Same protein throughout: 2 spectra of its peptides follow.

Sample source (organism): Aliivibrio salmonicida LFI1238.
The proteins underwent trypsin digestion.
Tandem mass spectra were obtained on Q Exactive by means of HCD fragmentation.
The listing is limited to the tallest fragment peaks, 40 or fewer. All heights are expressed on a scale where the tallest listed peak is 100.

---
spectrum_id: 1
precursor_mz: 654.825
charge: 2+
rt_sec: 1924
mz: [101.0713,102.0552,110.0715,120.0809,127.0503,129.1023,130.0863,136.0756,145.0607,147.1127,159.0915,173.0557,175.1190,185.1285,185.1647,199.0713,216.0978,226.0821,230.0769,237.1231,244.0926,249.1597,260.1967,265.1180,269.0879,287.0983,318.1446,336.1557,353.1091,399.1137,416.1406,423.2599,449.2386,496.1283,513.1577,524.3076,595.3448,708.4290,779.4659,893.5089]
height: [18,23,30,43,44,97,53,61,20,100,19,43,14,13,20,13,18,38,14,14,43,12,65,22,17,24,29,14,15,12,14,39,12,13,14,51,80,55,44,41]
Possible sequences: {"GDNENALATYLK": 0.99}
Ion assignments:
- y1, 147.1127
- y1-H2O, 129.1023
- y5, 595.3448
- y2, 260.1967
- Imm-Y, 136.0756
- y6, 708.4290
- y1-NH3, 130.0863
- y4, 524.3076
- y7, 779.4659
- NE internal, 244.0926
- b2, 173.0557
- y8, 893.5089
- y3, 423.2599
- NE-H2O internal, 226.0821
- ATY-H2O internal, 318.1446
- b3, 287.0983
- Imm-E, 102.0552
- TY internal, 265.1180
- a2, 145.0607
- NE-CO internal, 216.0978
- b3-H2O, 269.0879
- b4, 416.1406
- ATY internal, 336.1557
- DN internal, 230.0769
- b5-NH3, 513.1577
- TY-CO internal, 237.1231
- AL internal, 185.1285
- b4-NH3, 399.1137
- LATY internal, 449.2386

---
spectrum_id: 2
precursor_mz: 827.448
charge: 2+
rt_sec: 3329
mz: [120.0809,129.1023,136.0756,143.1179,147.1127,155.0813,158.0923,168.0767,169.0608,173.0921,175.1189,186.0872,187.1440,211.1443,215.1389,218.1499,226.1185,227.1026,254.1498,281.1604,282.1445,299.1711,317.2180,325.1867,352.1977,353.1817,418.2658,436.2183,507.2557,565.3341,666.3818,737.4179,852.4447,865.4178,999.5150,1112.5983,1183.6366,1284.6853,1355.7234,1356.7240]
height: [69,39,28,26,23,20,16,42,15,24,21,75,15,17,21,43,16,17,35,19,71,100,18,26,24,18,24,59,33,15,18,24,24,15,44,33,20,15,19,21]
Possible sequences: {"QGIATALFDATFTVAK": 0.99}
Ion assignments:
- b3, 299.1711
- b2, 186.0872
- b3-NH3, 282.1445
- Imm-F, 120.0809
- y9, 999.5150
- y2, 218.1499
- b2-H2O, 168.0767
- y1-H2O, 129.1023
- y10, 1112.5983
- y7, 737.4179
- AT internal, 173.0921
- y8, 852.4447
- y4, 418.2658
- b4-H2O, 352.1977
- y1, 147.1127
- y13 isotope, 1356.7240
- y11, 1183.6366
- AT-H2O internal, 155.0813
- y13, 1355.7234
- b3-H2O, 281.1604
- b4-NH3, 353.1817
- y3, 317.2180
- y6, 666.3818
- a2, 158.0923
- b2-NH3, 169.0608
- y12, 1284.6853
- y5, 565.3341

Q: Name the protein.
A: Acetyltransferase (VSAL_I1494, B6EL79).

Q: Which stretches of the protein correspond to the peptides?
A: QGIATALFDATFTVAK (98-113), GDNENALATYLK (126-137).

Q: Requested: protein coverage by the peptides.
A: Coverage 17% (28/167 residues).